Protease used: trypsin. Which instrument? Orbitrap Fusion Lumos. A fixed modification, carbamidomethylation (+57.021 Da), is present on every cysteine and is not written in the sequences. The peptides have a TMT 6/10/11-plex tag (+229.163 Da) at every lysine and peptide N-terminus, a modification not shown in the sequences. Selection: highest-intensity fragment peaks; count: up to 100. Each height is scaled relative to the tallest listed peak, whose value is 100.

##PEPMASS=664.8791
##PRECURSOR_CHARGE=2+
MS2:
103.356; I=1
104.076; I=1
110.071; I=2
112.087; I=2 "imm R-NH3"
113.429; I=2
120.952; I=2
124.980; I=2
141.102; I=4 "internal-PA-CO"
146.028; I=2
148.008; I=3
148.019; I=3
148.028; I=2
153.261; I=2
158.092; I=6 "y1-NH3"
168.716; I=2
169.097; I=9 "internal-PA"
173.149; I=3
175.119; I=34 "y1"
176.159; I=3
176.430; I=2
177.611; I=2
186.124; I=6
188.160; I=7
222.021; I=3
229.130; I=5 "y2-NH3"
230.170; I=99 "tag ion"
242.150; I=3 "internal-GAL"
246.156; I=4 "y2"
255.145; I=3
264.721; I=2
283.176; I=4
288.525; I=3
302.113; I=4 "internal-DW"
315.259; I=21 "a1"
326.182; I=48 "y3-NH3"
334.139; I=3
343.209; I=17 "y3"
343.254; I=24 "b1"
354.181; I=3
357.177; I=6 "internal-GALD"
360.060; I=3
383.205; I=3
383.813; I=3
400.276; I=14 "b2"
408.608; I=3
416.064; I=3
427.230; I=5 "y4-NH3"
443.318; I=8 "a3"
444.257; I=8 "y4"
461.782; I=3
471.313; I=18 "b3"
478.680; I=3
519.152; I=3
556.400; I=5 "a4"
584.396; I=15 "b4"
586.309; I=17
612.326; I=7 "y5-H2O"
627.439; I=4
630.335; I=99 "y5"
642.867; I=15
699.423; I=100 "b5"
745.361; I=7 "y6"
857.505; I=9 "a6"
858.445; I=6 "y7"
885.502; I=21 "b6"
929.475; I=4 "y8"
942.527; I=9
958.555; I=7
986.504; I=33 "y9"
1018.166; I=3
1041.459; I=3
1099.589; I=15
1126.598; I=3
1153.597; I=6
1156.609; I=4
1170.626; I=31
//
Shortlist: {"IGALDWTPAR": 0.99}
Modified residues: only the fixed ones
Calculated mass: 1327.7451 Da
Backbone bonds with an ion: 9 of 9
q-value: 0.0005